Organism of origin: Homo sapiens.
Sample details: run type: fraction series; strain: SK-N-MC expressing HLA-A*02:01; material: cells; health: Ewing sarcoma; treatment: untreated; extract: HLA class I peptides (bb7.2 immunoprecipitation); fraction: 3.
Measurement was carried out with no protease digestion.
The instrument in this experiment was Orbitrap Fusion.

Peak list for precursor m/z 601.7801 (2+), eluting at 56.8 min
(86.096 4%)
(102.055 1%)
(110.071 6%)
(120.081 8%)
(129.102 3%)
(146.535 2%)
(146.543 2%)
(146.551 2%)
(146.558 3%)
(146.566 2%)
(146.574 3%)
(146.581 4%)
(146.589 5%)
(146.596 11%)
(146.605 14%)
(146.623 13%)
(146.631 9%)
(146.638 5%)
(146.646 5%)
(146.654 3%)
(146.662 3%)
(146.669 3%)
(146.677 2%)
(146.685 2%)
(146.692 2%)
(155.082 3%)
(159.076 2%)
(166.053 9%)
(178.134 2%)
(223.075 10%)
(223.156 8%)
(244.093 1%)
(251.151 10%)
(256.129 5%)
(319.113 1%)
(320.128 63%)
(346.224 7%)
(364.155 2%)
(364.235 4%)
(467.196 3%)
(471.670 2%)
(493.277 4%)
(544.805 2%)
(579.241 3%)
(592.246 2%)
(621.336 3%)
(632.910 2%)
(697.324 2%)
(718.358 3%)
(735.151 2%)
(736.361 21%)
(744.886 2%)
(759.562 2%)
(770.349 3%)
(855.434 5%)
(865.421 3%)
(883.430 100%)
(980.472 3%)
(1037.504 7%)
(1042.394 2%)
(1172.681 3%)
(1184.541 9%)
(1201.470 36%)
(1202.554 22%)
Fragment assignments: 166.053 is y1 +M[+15.9949], 223.075 is y2 +G, 320.128 is y3 +P, 467.196 is y4 +F, 251.151 is b2 +HL, 364.235 is b3 +I, 493.277 is b4 +E, 621.336 is b5 +Q, 736.361 is b6 +D, 883.430 is b7 +F, 1037.504 is b9 +PG, 159.076 is y2-CH4SO, 256.129 is y3-CH4SO, 346.224 is b3-H2O, 718.358 is b6-H2O, 865.421 is b7-H2O, 223.156 is a2, 855.434 is a7, 1202.554 is prec, 155.082 is int PG, 244.093 is int QD, 86.096 is imm L/I, 102.055 is imm E, 110.071 is imm H, 120.081 is imm F
Candidates, best first:
  HLIEQDFPGM[+15.9949], 99%
Modified residues: oxidation on M10
Chemical formula: C53H79N13O17S
Theoretical neutral mass: 1201.5438 Da
Matched intensity: 64%
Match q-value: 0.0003
Precursor neutral mass: 1201.546 Da